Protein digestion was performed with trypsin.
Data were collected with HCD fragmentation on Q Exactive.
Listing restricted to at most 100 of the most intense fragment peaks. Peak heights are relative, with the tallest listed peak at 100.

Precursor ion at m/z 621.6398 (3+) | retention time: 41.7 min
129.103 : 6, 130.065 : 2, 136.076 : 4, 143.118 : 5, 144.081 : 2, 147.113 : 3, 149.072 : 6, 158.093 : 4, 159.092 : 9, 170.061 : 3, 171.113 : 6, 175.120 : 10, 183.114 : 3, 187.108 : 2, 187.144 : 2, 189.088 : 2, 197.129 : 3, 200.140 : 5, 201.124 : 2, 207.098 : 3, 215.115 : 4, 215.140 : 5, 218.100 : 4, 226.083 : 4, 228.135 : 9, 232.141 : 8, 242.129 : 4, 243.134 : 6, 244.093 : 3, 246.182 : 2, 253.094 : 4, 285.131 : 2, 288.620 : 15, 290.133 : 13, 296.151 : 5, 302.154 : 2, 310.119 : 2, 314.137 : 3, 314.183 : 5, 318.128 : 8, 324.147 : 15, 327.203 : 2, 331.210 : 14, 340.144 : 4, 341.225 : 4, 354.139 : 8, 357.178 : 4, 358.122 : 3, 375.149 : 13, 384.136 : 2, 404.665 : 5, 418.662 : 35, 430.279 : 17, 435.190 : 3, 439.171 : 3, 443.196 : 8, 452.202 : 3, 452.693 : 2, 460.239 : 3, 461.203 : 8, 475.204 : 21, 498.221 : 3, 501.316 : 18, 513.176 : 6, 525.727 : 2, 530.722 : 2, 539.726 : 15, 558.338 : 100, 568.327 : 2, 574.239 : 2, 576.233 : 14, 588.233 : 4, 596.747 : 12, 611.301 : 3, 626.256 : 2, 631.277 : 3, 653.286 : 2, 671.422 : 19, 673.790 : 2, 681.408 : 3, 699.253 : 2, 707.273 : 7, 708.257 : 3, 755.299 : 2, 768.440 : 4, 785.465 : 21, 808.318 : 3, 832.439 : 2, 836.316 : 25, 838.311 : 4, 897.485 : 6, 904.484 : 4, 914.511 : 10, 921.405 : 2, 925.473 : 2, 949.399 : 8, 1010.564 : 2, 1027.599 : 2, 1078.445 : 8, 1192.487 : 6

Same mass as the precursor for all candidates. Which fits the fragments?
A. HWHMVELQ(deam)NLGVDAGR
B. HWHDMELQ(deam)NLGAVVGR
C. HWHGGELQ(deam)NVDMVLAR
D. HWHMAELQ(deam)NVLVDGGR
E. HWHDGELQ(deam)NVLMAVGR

Answer B: HWHDMELQ(deam)NLGAVVGR. Matched b and y fragment ions: 4 for A, 25 for B, 3 for C, 4 for D and 7 for E.

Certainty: almost certain
Peak annotations:
558.338	y6
418.662	b6 2+
836.316	b6
475.204	b7 2+
785.465	y8
671.422	y7
501.316	y5
430.279	y4
288.620	b4 2+
539.726	b8 2+
324.147	b2
331.210	y3
576.233	b4
596.747	b9 2+
914.511	y9
175.120	y1
159.092	immonium W
228.135	internal NL
1078.445	b8
949.399	b7
354.139	b5 2+
232.141	y2
461.203	b3
443.196	b3-H2O
707.273	b5
513.176	internal HDME
243.134	internal EL
897.485	y9-NH3
1192.487	b9
171.113	internal LG
143.118	internal LG-CO
215.140	internal EL-CO
314.183	y3-NH3
296.151	a2
200.140	internal NL-CO
768.440	y8-NH3
357.178	internal LQ(deam)N
215.115	y2-NH3
253.094	internal HD
158.093	y1-NH3
588.233	b9-NH3 2+
244.093	internal Q(deam)N
439.171	internal WHD
808.318	a6
1027.599	y10
921.405	a7
530.722	b8-H2O 2+
653.286	b10 2+
384.136	internal HDM
1010.564	y10-NH3
327.203	internal GAVV